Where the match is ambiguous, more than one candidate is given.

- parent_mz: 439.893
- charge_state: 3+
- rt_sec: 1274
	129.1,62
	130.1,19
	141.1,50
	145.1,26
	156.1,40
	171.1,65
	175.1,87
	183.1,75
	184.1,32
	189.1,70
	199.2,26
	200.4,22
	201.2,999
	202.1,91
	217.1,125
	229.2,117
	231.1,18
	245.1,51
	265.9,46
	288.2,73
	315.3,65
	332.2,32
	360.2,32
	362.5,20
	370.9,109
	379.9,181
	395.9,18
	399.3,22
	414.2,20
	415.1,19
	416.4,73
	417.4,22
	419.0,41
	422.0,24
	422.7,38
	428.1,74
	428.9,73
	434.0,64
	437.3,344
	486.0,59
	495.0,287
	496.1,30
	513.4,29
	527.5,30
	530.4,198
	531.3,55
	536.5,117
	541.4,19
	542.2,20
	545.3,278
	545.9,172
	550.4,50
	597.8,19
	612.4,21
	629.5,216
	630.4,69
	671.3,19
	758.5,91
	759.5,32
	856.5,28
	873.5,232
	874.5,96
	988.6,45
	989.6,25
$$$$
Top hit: DLTDDEVNKIR
P(correct): 99%
Mods: none | Monoisotopic mass: 1316.6572 Da | Intensity explained: 70% | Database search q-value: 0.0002 | Protein: Small ribosomal subunit protein uS13 (rpsM, B8I805)
Fragment annotation:
mz,ion
201.2,a2+
437.3,y7++
495.0,y8++
545.3,y9++
873.5,y7+
629.5,y5+
530.4,y4+
379.9,y6++
536.5,y9-H2O++
229.2,b2+
370.9,y6-H2O++
874.5,y7+ M+1
758.5,y6+
175.1,y1+
288.2,y2+
416.4,y3+
630.4,y5+ M+1
315.3,y5++
531.3,y4+ M+1
988.6,y8+
759.5,y6+ M+1
513.4,y4-NH3+
856.5,y7-NH3+
989.6,y8+ M+1
417.4,y3+ M+1
612.4,y5-NH3+
542.2,b5-H2O+

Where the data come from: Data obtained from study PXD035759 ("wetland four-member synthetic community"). For digestion, trypsin was used. Fragment spectra were generated by HCD and measured on LTQ Orbitrap Elite. Fragments were measured at unit resolution, so match them within 0.5 m/z.